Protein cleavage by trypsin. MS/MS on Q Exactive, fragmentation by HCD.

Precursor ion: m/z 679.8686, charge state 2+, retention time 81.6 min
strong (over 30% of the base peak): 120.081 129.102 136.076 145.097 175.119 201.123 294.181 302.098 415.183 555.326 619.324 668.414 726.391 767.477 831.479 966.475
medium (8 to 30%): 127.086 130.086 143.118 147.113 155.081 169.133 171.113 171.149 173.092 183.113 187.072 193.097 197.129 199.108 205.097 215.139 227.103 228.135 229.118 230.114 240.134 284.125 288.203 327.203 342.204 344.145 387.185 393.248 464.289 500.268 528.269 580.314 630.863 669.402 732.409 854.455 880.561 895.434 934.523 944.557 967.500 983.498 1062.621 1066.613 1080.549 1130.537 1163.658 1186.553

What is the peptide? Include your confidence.
ADDLIVIPVM[+15.9949]TR
How sure: 0.99

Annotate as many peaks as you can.
175.119 = y1; 619.324 = y5; 732.409 = y6; 831.479 = y7; 944.557 = y8; 187.072 = b2; 302.098 = b3; 415.183 = b4; 528.269 = b5; 555.326 = y5-CH4SO; 668.414 = y6-CH4SO; 767.477 = y7-CH4SO; 880.561 = y8-CH4SO; 387.185 = a4; 342.204 = internal DLI; 344.145 = internal DDL
Likely interfering peptide: VPTKEDLIAVFK, 2+, precursor 680.40. Ions: 147.113 = y1; 197.129 = b2; 294.181 = y2; 393.248 = y3; 464.289 = y4; 934.523 = y8; 1062.621 = y9; 1066.613 = b10